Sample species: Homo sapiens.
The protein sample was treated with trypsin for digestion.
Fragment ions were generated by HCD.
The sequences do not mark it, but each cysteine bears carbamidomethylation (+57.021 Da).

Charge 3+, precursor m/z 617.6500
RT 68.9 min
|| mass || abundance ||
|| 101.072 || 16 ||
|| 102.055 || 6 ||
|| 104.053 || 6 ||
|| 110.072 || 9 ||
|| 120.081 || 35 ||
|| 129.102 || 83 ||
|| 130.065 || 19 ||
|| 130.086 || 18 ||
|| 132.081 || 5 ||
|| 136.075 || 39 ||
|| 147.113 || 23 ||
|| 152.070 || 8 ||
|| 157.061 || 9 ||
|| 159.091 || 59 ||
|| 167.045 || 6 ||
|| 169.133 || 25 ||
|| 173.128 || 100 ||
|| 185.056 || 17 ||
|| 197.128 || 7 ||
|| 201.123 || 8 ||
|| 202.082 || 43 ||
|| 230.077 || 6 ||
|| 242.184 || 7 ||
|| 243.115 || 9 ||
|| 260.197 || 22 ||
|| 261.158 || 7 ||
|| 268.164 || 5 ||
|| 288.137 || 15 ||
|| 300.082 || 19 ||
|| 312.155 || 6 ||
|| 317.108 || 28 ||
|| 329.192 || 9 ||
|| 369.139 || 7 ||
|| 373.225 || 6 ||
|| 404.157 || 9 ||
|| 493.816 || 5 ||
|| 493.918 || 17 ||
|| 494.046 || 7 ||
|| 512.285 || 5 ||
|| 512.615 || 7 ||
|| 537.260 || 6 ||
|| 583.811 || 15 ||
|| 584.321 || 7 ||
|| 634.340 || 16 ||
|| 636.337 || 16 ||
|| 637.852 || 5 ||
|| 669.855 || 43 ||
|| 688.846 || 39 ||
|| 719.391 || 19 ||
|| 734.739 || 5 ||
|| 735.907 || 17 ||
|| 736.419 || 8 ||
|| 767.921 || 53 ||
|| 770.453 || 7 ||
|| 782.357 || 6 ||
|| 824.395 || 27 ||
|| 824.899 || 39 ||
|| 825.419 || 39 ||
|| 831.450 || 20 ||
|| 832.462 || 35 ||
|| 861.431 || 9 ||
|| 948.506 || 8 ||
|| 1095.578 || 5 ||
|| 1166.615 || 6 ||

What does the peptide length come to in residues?
17 residues.

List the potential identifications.
SNDPVATAFAEM(ox)LKVNK
Est. probability: 0.99

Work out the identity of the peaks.
147.113 → y1
261.158 → y2
948.506 → y8
1095.578 → y9
1166.615 → y10
583.811 → y10(2+)
634.340 → y11(2+)
669.855 → y12(2+)
719.391 → y13(2+)
767.921 → y14(2+)
825.419 → y15(2+)
202.082 → b2
317.108 → b3
129.102 → y1-H2O
130.086 → y1-NH3
185.056 → b2-NH3
300.082 → b3-NH3
268.164 → internal PVA
312.155 → internal DPV
102.055 → immonium E
104.053 → immonium M
120.081 → immonium F

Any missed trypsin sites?
1: after K14.